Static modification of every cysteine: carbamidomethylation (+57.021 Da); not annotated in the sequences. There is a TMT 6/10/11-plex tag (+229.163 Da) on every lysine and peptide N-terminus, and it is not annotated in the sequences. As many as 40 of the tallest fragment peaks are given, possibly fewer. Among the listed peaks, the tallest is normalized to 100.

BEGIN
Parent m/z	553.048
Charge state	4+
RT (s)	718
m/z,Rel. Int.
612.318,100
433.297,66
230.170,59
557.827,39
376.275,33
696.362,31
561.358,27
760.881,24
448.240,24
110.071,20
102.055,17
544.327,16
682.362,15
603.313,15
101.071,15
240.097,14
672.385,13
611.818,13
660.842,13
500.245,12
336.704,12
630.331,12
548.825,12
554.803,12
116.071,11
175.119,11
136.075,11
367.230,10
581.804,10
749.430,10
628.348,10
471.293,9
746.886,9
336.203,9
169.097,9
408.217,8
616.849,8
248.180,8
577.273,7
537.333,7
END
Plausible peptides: {"W[+31.9898]ESSKDPAEQQGK": "good, 90%"}
Modified residues: dioxidation on W1
Formula: C87[13C]12H156N21[15N]3O32
Backbone bonds with an ion: 10 of 12
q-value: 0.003
Protein match: Eukaryotic translation initiation factor 4 gamma 1 (EIF4G1, A0A8V0Z8Y0)
Protein positions: 1611-1623
Taxon: Gallus gallus
Neutral mass: 2208.163 Da
Explained peaks: 101.071 is imm(Q), 102.055 is imm(E), 169.097 is int. PA, 230.170 is cleaved tag, 336.704 is y4-17^2, 376.275 is y1, 433.297 is y2, 448.240 is b1, 544.327 is y3-17, 554.803 is b5^2, 561.358 is y3, 577.273 is b2, 603.313 is b6-18^2, 612.318 is b6^2, 660.842 is b7^2, 672.385 is y4-17, 696.362 is b8^2, 760.881 is b9^2

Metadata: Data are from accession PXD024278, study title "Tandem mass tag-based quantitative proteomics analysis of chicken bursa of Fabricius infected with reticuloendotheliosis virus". The specimen is from Gallus gallus. Sample details: strain: specific-pathogen-free chicken; material: bursa of Fabricius; fraction: 5. Peptides were generated by digestion with trypsin. MS instrument: Q Exactive Plus | fragmentation: HCD.